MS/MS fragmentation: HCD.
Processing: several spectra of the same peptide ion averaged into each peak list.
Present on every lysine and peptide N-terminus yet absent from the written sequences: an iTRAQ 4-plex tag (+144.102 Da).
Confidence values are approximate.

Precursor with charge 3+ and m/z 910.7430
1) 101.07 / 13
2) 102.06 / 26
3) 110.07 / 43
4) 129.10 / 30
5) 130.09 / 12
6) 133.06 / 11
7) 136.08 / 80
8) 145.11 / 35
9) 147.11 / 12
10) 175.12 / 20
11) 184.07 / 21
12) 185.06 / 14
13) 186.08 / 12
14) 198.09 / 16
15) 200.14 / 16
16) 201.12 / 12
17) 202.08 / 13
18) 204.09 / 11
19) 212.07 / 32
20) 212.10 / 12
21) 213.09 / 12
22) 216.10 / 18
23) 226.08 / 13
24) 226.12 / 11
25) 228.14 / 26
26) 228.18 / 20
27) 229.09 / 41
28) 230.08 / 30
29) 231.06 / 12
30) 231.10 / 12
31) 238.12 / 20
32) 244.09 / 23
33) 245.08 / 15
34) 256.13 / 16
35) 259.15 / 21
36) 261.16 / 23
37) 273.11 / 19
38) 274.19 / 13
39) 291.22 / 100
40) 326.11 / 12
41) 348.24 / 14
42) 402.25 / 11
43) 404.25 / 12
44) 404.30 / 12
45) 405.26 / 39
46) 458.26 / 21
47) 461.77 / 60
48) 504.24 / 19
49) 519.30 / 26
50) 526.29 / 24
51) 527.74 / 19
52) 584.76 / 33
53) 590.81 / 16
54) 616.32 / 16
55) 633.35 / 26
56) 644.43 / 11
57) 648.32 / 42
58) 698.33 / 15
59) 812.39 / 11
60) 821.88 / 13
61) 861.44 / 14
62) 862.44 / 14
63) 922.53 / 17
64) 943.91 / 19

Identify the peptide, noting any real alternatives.
KLNYDEEDYS[Phospho]DEDINNNK (prob. 98%)

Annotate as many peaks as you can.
{"291.22": "y1", "405.26": "y2", "519.30": "y3", "633.35": "y4", "644.43": "b3", "404.25": "b4²⁺", "922.53": "b5", "461.77": "b5²⁺", "526.29": "b6²⁺", "590.81": "b7²⁺", "648.32": "b8²⁺", "274.19": "y1-NH3", "616.32": "y4-NH3", "821.88": "b11-H3PO4²⁺", "943.91": "b13-H3PO4²⁺", "102.06": "imm(E)", "136.08": "imm(Y)", "145.11": "intact tag"}

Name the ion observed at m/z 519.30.
You are looking at y3 at m/z 519.30, which corresponds to the last 3 residues (NNK), charge 1+.